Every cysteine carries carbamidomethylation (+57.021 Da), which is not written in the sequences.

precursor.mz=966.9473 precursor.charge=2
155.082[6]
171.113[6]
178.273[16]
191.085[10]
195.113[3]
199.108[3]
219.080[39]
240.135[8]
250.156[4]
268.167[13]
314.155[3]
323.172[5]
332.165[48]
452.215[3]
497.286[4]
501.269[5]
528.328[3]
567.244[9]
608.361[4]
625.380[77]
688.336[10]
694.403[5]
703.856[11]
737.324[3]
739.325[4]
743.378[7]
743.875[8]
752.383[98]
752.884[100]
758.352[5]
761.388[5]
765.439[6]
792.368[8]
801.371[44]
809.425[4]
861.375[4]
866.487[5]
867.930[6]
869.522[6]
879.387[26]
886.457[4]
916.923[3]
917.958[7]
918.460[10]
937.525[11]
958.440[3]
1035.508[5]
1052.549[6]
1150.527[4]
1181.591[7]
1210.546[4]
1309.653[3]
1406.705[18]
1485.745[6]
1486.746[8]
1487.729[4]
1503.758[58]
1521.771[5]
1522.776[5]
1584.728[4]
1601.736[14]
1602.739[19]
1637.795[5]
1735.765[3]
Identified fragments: {"528.33": "y4+", "625.38": "y5+ +P", "1035.51": "y9+", "1150.53": "y10+ +D", "1601.74": "y14+", "801.37": "y14++", "219.08": "b2+ +M(+15.99)A", "332.17": "b3+ +L", "694.40": "y6-H3PO4+", "765.44": "y7-H3PO4+", "866.49": "y8-H3PO4+", "937.53": "y9-H3PO4+", "1052.55": "y10-H3PO4+", "1181.59": "y11-H3PO4+", "1309.65": "y12-H3PO4+", "1406.71": "y13-H3PO4+", "703.86": "y13-H3PO4++", "1503.76": "y14-H3PO4+", "752.38": "y14-H3PO4++", "155.08": "b2-CH4SO+", "268.17": "b3-CH4SO+", "314.16": "b3-H2O+", "1210.55": "b12-H3PO4+", "191.09": "a2+", "917.96": "precursor-H3PO4++", "958.44": "precursor-NH3++", "195.11": "int(PP)", "323.17": "int(PPQ)", "452.22": "int(PPQE)", "567.24": "int(PPQED)", "752.88": "y14-H3PO4++ isotope", "918.46": "precursor-H3PO4++ isotope", "1602.74": "y14+ isotope"}
ID: M(+15.99)ALPPQEDATAS(+79.97)PPRQK
Conf.: near certain
Other candidates: -
Elemental formula: C78H130N23O30PS
Mass error: -0.6 ppm
Intensity explained: 77%
Bond coverage: 6 of 16

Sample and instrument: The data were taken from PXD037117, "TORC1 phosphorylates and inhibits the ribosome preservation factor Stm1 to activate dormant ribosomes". Organisms in this study: Saccharomyces cerevisiae and Homo sapiens. Conditions of this sample: extract: phosphopeptides (Fe(III)-IMAC enrichment). Mass spectrometer: Orbitrap Fusion Lumos.